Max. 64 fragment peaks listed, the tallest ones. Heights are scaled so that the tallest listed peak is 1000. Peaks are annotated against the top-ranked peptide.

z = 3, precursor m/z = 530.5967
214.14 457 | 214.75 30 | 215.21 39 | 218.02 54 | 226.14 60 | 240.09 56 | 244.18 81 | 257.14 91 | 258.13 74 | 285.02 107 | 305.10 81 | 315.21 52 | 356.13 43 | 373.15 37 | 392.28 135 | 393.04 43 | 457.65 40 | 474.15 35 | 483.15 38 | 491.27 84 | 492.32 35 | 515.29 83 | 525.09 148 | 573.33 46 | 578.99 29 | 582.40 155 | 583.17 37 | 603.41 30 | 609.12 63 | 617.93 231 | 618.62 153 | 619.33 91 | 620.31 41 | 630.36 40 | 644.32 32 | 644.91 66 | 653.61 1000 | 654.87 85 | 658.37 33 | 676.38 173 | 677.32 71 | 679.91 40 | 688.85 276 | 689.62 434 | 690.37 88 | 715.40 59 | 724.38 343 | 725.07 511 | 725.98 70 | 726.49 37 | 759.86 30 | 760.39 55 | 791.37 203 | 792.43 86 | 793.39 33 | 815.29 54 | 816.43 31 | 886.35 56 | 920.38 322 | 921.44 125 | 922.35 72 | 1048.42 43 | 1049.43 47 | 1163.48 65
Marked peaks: 305.10 y3, 392.28 y4, 491.27 y5, 619.33 y7, 676.38 y8, 791.37 y9, 920.38 y10, 1048.42 y11, 1163.48 y12, 582.40 y12++, 617.93 y13++, 653.61 y14++, 688.85 y15++, 724.38 y16++, 759.86 y17++, 214.14 b3, 285.02 b4, 356.13 b5, 457.65 b10++, 658.37 y8-H2O, 644.32 y14-H2O++, 257.14 a4, 492.32 y5 iso1, 620.31 y7 iso1, 677.32 y8 iso1, 792.43 y9 iso1, 921.44 y10 iso1
ID: AAAAAADKEDGGAVSSAK
Assignment confidence: confident
PTMs: none; Elemental formula: C64H108N20O27; Calculated mass: 1588.7693 Da; Mass error: -0.6 ppm; Bonds covered: 14 of 17; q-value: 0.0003; Precursor neutral mass: 1588.768 Da; Specificity: one end was not made by the enzyme; Order taken from the database: G12-A13, S16-K18

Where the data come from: Source species: Arabidopsis thaliana. Digestion was done with trypsin. Precursors were fragmented using HCD; instrument: Orbitrap Fusion. Expect fragment mass errors of up to 0.5 m/z.